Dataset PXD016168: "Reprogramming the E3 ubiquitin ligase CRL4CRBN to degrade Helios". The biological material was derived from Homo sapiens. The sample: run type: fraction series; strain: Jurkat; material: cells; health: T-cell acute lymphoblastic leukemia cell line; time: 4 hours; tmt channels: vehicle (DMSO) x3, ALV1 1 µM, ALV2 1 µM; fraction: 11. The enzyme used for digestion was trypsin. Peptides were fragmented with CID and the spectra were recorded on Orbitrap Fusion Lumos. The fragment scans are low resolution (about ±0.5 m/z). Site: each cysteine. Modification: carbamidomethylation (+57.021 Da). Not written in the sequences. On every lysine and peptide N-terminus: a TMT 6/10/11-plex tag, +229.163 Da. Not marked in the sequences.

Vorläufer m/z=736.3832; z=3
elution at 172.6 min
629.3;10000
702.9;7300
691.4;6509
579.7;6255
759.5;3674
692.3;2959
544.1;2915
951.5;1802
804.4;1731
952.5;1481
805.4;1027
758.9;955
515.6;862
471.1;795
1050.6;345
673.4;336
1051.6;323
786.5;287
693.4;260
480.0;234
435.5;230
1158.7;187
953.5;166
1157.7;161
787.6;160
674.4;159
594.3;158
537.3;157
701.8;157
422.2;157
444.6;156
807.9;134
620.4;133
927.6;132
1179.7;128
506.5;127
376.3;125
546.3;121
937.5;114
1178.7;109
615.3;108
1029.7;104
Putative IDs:
- AGSEVLTAAGAVFLPGDSCR (99%)
Modifications: only the fixed ones
Molecular formula: C92[13C]4H156N25[15N]O31S
Share of listed intensity explained: 69%
Backbone bonds with an ion: 9 of 19
Source protein: Peroxisomal leader peptide-processing protease (TYSND1, Q2T9J0)
Organism: Homo sapiens
Peak labels:
b8++: 480.0
b9++: 515.6
b10++: 544.1
b11++: 579.7
b12++: 629.3
b5: 673.4
b5 M+1: 674.4
y6: 691.4
y6 M+1: 692.3
b14++ or y15-H2O++: 758.9
b6: 786.5
b6 M+1: 787.6
y7: 804.4
y7 M+1: 805.4
y8: 951.5
y9: 1050.6
b11: 1157.7